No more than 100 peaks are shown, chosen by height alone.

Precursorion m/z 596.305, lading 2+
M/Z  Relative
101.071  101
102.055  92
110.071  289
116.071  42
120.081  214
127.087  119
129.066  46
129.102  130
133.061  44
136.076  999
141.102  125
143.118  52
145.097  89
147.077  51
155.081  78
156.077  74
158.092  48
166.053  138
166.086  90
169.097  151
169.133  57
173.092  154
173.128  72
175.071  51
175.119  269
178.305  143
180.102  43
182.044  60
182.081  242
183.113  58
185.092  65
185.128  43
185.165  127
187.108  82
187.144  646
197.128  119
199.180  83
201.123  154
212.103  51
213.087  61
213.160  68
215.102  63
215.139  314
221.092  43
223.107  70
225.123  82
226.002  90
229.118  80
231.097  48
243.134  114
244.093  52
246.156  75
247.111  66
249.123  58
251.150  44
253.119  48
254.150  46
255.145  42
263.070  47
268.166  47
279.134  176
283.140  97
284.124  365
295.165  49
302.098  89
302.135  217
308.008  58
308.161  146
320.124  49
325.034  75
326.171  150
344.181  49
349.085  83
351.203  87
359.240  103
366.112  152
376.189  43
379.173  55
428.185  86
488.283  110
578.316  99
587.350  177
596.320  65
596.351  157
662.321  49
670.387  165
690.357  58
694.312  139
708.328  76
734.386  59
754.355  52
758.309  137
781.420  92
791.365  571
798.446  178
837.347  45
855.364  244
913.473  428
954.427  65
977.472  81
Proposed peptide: TLDQM(+15.99)VEIAR 0.95
Modifications: oxidation on M5
Elemental formula: C49H86N14O18S
Explained intensity: 24%
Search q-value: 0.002
Measured neutral mass: 1190.595 Da
Termini: one end was not made by the enzyme
Order not shown by the fragments: T1-L2, D3-Q4
Fragment ions: 187.14 a_2, 913.47 y_8-CH4SO, 215.14 b_2, 175.12 y_1, 798.45 y_7-CH4SO, 587.35 y_5, 670.39 y_6-CH4SO, 197.13 b_2-H2O, 488.28 y_4, 359.24 y_3, 101.07 imm Q, 102.06 imm E, 977.47 y_8, 246.16 y_2, 734.39 y_6, 158.09 y_1-NH3

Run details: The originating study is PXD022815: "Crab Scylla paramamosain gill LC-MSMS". Material from Scylla paramamosain was analysed. Proteins were cut into peptides with trypsin. Run on Orbitrap Fusion Lumos, fragmented with HCD.